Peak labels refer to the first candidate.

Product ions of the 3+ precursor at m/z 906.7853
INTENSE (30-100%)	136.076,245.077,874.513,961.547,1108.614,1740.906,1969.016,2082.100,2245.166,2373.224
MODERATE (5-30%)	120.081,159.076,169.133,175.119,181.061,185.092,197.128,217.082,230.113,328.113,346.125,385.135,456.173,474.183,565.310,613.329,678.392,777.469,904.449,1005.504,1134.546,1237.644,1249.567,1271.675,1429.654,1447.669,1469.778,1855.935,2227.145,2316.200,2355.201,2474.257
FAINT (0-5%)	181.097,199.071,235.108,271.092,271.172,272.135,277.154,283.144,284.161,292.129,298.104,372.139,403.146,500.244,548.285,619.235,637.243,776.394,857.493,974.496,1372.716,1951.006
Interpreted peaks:
874.513  y7
2245.166  y18
961.547  y8
2082.100  y17
136.076  imm Y
1108.614  y9
1969.016  y16
245.077  b2
2373.224  y20
1740.906  y14
217.082  a2
1855.935  y15
678.392  y5
1469.778  y12
120.081  imm F
175.119  y1
2316.200  y19
2474.257  y21
1249.567  b11
1271.675  y10
565.310  y4
169.133  int. PV-CO
474.183  b5
385.135  b4-H2O
1429.654  b13-H2O
197.128  int. PV
230.113  int. TGA
159.076  int. TG
2227.145  y18-H2O
1447.669  b13
346.125  b3
185.092  int. SP
1237.644  y21^2
1134.546  b10
456.173  b5-H2O
328.113  b3-H2O
2355.201  y20-H2O
403.146  b4
500.244  int. IDRD
637.243  b6
1951.006  y16-H2O
235.108  int. AY
548.285  y4-NH3
292.129  int. GAY
1372.716  y11
857.493  y7-NH3
272.135  int. DR
277.154  int. YL
619.235  b6-H2O
284.161  int. SPV
Sequence: DETGAYLIDRDPTYFSPVLNYLR
Certainty: 0.99
PTMs: none
Molecular formula: C124H184N30O39
Theoretical neutral mass: 2717.3337 Da
Bonds covered: 18 of 22

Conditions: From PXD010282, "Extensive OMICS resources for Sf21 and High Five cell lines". The study covers Spodoptera frugiperda and Trichoplusia ni. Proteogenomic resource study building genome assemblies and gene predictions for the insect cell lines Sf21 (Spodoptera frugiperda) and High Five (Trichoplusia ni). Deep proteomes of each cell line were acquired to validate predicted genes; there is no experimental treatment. Sample conditions: strain: Sf21; material: cells; extract: tryptic peptides, high pH reversed-phase prefractionated; method: MaxQuant Andromeda peak list, HCD FTMS. The digestion used trypsin. Charge deconvolution was applied to those fragments whose charge was readable.